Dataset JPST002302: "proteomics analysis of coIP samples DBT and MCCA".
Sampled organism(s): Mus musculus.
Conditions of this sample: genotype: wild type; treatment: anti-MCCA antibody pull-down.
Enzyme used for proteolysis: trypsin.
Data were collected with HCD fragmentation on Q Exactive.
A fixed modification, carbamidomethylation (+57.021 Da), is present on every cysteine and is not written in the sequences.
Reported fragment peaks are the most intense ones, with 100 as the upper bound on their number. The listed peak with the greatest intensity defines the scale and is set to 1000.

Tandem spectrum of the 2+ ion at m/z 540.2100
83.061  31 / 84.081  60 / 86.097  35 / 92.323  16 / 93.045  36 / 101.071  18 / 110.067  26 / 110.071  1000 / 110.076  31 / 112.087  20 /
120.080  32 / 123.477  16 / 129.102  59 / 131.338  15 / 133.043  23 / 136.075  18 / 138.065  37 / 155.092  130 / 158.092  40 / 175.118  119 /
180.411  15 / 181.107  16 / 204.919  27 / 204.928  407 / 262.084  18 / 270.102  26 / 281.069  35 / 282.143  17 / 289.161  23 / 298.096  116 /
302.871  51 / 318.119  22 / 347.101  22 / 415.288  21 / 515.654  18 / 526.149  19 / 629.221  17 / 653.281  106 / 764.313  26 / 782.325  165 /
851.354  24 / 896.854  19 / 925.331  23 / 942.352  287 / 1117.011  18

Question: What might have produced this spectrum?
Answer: HCEGCFNR
Confidence: confident, 99%
Other contenders: none in contention

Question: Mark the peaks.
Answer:
110.071 immonium H
112.087 immonium R-17
120.080 immonium F
133.043 immonium C(cam)
158.092 y1-17
175.118 y1
270.102 a2
289.161 y2
298.096 b2
347.101 internal CEG
653.281 y5
764.313 y6-18
782.325 y6
925.331 y7-17
942.352 y7

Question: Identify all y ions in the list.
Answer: y1, y2, y5, y6 and y7.

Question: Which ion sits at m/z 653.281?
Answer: m/z 653.281 is labelled y5, which refers to the last 5 residues (GCFNR), charge 1+.

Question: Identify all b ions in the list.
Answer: b2.